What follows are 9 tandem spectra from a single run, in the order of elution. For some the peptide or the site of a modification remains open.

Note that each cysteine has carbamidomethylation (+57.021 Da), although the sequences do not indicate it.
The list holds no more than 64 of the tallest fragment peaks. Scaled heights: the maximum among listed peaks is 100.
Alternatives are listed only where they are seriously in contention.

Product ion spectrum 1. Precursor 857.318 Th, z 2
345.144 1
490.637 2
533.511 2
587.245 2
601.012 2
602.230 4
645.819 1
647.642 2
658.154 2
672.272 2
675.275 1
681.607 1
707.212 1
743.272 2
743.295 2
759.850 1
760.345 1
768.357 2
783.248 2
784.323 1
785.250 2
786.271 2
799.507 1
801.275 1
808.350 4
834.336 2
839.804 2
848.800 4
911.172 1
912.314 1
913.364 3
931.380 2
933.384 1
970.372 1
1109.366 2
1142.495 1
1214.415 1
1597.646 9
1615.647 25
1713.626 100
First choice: NDKS(+79.97)EEEQSSSS(+79.97)VK (uncertain); alternatively NDKS(+79.97)EEEQSSS(+79.97)SVK (outside chance); alternatively NDKS(+79.97)EEEQSS(+79.97)SSVK (outside chance)
What each peak is, taking the likeliest candidate: 1713.626 [p], 602.230 [b(11)-H3PO4(2+)], 848.800 [p-NH3(2+)], 913.364 [y(8)-H2O], 931.380 [y(8)], 587.245 [y(5)], 783.248 [b(6)], 1109.366 [b(9)-H2O], 784.323 [y(7)-H2O], 1214.415 [b(10)], 912.314 [b(7)]

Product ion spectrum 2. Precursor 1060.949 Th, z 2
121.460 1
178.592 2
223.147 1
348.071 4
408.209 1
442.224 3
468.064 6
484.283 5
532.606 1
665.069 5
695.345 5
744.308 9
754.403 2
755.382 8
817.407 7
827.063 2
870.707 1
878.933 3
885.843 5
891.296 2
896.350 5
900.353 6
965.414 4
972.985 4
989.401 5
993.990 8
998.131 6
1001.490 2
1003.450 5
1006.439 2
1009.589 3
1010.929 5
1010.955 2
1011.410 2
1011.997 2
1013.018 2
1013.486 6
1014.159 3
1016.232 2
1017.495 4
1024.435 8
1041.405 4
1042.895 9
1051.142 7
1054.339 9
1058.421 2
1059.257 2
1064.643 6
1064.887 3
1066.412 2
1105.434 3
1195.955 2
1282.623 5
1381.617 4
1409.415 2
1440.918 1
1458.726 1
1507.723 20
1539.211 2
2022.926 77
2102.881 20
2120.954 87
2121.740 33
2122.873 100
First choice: KRS(+79.97)ELS(+79.97)QDAEPAGSQETK (uncertain)
What each peak is: 817.407 [y(8)], 989.401 [b(7)], 1017.495 [y(10)], 1006.439 [b(8)-H3PO4]

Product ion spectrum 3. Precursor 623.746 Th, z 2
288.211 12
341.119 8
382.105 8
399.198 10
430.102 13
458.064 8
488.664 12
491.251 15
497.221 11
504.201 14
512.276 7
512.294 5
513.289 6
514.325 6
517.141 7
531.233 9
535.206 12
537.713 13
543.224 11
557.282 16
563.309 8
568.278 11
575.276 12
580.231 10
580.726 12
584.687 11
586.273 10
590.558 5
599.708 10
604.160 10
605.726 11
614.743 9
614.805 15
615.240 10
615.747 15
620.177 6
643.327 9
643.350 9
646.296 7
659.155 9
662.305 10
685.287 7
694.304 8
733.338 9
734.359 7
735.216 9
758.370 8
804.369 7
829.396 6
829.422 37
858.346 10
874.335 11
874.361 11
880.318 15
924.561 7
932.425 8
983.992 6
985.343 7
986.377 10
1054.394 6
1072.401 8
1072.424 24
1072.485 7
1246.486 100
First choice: SSY(+79.97)ADMLHDK (secure)
What each peak is: 1246.486 [p], 1072.424 [y(8)], 604.160 [b(5)], 399.198 [y(3)], 615.240 [p-NH3(2+)], 580.231 [y(9)(2+)], 614.743 [p-H2O(2+)], 735.216 [b(6)], 643.327 [y(5)], 985.343 [b(8)], 512.276 [y(4)], 1054.394 [y(8)-H2O], 829.396 [y(7)]

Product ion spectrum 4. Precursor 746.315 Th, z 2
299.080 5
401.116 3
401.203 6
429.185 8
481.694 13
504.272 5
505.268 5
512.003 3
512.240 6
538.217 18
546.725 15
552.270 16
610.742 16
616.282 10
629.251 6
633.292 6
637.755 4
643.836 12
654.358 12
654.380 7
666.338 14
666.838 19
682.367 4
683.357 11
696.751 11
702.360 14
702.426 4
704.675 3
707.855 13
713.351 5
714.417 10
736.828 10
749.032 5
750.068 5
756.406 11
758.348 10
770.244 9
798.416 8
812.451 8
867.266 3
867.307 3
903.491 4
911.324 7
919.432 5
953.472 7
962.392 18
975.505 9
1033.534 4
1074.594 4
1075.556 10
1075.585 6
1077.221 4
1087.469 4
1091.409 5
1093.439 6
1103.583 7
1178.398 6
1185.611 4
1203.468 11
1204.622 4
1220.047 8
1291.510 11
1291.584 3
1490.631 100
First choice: SIAEEQY(+79.97)SDLEK (favoured); alternatively SIAEEQYS(+79.97)DLEK (outside chance)
What each peak is, taking the likeliest candidate: 962.392 [y(7)], 610.742 [y(9)(2+)], 481.694 [y(7)(2+)], 1203.468 [y(9)-NH3], 1291.510 [y(10)], 401.203 [b(4)], 512.240 [b(5)-H2O], 1091.409 [y(8)], 504.272 [y(4)], 637.755 [y(10)-NH3(2+)]

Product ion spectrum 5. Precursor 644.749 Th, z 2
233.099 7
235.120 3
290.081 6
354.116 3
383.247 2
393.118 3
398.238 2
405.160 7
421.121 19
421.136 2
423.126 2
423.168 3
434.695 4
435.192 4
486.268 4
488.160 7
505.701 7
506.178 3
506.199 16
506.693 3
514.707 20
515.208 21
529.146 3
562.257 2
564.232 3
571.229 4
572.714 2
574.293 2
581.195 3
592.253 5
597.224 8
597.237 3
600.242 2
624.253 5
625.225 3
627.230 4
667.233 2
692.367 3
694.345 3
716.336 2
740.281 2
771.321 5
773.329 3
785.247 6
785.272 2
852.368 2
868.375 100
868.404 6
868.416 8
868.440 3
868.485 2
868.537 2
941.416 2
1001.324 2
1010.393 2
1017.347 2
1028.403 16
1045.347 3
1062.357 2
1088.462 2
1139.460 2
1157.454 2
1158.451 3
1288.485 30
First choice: MECPFY(+79.97)HPK (secure)
What each peak is: 868.375 [y(6)], 1288.485 [p], 515.208 [y(7)(2+)+i], 514.707 [y(7)(2+)], 421.121 [b(3)], 506.199 [y(7)-NH3(2+)], 1028.403 [y(7)], 405.160 [int CPF], 488.160 [int PFY(+79.97)], 233.099 [a(2)], 290.081 [int EC], 624.253 [y(4)], 771.321 [y(5)], 435.192 [y(6)(2+)+i], 434.695 [y(6)(2+)], 235.120 [int HP], 1158.451 [y(8)+i], 1045.347 [b(7)], 1157.454 [y(8)]

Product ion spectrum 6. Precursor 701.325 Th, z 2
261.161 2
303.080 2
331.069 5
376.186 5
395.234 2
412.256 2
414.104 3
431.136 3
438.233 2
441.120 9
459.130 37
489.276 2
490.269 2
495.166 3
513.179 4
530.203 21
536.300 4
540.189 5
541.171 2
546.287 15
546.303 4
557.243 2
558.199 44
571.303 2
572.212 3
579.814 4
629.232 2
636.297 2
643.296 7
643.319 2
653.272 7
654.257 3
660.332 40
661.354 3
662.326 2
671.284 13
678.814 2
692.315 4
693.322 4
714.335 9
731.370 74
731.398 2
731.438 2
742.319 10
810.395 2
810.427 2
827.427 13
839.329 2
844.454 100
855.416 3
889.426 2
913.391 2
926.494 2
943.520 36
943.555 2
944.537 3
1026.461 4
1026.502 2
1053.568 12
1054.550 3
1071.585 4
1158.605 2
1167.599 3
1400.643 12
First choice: Y(+79.97)SQVLANGLDNK (secure)
What each peak is: 844.454 [y(8)], 731.370 [y(7)], 558.199 [b(4)], 660.332 [y(6)], 459.130 [b(3)], 943.520 [y(9)], 530.203 [a(4)], 546.287 [y(5)], 671.284 [b(5)], 827.427 [y(8)-NH3], 1053.568 [y(10)-H2O], 742.319 [b(6)], 441.120 [b(3)-H2O], 714.335 [y(7)-NH3], 653.272 [b(5)-H2O], 643.296 [y(6)-NH3], 540.189 [b(4)-H2O], 376.186 [y(3)], 331.069 [b(2)], 692.315 [p-H2O(2+)], 1071.585 [y(10)], 1026.461 [b(9)], 536.300 [y(10)(2+)], 579.814 [y(11)(2+)], 1054.550 [y(10)-NH3], 431.136 [a(3)], 654.257 [b(5)-NH3], 913.391 [b(8)], 926.494 [y(9)-NH3], 303.080 [a(2)], 1158.605 [y(11)], 541.171 [b(4)-NH3], 412.256 [int QVLA], 261.161 [y(2)], 839.329 [b(7)-NH3], 489.276 [y(4)], 571.303 [y(11)-NH3(2+)]

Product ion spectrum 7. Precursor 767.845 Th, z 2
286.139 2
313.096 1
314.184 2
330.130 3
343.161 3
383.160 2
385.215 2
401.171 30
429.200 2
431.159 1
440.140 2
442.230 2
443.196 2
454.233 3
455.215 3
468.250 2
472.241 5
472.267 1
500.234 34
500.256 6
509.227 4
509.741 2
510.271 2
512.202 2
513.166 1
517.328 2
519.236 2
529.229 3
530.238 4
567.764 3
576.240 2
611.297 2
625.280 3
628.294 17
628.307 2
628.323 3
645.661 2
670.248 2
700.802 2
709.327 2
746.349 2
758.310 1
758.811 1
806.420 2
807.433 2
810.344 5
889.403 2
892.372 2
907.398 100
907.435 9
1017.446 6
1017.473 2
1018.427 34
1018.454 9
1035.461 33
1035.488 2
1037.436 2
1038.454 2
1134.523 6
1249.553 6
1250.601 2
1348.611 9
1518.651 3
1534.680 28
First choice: ADVDVQPY(+79.97)AFTTK (secure)
What each peak is: 907.398 [y(7)], 500.234 [b(5)], 1018.427 [y(8)-NH3], 1035.461 [y(8)], 401.171 [b(4)], 1534.680 [p], 628.294 [b(6)], 1348.611 [y(11)], 1249.553 [y(10)], 1134.523 [y(9)], 1017.446 [y(8)-H2O], 472.241 [a(5)], 810.344 [y(6)], 509.227 [y(8)-H2O(2+)], 567.764 [y(9)(2+)], 625.280 [y(10)(2+)], 343.161 [int DVQ], 330.130 [int DVD], 286.139 [b(3)], 429.200 [int DVDV], 383.160 [b(4)-H2O], 442.230 [int VDVQ]

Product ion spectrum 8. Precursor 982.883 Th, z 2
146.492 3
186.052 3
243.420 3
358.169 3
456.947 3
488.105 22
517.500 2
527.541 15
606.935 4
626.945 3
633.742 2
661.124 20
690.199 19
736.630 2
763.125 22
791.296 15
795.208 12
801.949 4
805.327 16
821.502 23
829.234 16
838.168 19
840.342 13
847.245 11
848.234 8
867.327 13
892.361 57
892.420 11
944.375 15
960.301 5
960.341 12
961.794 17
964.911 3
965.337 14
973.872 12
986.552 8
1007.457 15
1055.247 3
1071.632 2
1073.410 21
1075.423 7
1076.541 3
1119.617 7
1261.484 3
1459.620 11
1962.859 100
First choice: DY(+79.97)EETELISTTANY(+79.97)R (probable)
What each peak is: 892.361 [y(7)], 488.105 [b(3)], 1073.410 [b(8)], 805.327 [y(6)], 829.234 [b(6)-H2O], 973.872 [p-H2O(2+)], 960.341 [b(7)], 847.245 [b(6)], 1261.484 [b(10)]

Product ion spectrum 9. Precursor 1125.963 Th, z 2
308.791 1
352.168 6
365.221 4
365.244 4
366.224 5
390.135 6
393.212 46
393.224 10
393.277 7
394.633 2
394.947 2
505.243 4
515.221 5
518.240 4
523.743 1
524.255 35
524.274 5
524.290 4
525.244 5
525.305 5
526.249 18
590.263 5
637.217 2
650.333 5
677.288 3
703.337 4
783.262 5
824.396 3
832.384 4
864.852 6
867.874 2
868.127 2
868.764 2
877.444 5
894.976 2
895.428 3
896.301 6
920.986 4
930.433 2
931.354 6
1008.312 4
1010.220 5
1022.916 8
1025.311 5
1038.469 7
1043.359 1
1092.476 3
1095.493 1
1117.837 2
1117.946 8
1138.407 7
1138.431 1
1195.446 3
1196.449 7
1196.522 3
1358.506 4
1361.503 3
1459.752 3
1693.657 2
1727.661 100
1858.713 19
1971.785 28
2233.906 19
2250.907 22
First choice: (-17.03)-QPAIMPGQSYGLEDGSCSY(+79.97)K (secure)
What each peak is: 1727.661 [y(15)], 393.212 [b(4)], 524.255 [b(5)], 1971.785 [y(17)], 2250.907 [p], 1858.713 [y(16)], 1038.469 [b(10)-H2O], 1138.407 [y(9)], 896.301 [y(7)], 390.135 [y(2)], 1025.311 [y(8)], 1008.312 [y(8)-NH3], 365.221 [a(4)], 1358.506 [y(11)], 1195.446 [y(10)], 637.217 [y(4)], 1095.493 [b(11)-H2O]

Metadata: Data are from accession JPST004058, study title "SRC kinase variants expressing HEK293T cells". Organism(s): Homo sapiens. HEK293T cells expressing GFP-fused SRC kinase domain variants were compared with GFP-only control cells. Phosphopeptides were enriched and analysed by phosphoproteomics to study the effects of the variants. The sample: strain: HEK293T; material: cell lysate; extract: TiO2 phosphopeptide enrichment. The protease used was trypsin.